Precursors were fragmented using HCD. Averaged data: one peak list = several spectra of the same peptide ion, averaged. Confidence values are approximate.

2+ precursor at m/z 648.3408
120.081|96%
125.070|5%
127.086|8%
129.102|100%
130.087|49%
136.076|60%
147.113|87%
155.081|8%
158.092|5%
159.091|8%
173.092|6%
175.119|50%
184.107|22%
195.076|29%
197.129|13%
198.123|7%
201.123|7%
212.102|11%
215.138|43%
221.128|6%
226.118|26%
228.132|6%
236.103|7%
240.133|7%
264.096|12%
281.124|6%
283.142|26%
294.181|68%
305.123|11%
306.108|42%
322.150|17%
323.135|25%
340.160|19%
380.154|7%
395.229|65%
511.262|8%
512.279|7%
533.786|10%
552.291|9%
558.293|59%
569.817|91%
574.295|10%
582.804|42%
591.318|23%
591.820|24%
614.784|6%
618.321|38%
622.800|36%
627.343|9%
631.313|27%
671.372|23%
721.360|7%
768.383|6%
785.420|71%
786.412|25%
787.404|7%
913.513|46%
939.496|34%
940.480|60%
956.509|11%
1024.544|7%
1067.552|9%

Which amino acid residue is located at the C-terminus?
Residue: lysine (K).

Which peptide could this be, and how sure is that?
{"NPQK(carb)NLYTFK": "90%", "(carb)-NPQKNLYTFK": "10%"}
The fragments leave the site open.

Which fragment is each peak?
F immonium = 120.081; y1-H2O+ = 129.102; y1-NH3+ = 130.087; Y immonium = 136.076; y1+ = 147.113; a2+ = 184.107; b2-NH3+ = 195.076; PQ-CO internal = 198.123; b2+ = 212.102; PQ internal = 226.118; NL internal = 228.132; y2+ = 294.181; b3-H2O+ = 322.150; b3-NH3+ = 323.135; b3+ = 340.160; y3+ = 395.229; b4+ = 511.262; y8-H2O++ = 533.786; y4+ = 558.293; y9-NH3++ = 582.804; y9++ = 591.318; y9++ isotope = 591.820; y5+ = 671.372; b6-NH3+ = 721.360; y6+ = 785.420; y6+ isotope = 786.412; PQK(carb)NLY internal = 787.404; y7-NH3+ = 939.496; y8-NH3+ = 1067.552

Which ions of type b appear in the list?
b2, b3 and b4.

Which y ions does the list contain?
y1, y2, y3, y4, y5, y6 and y9.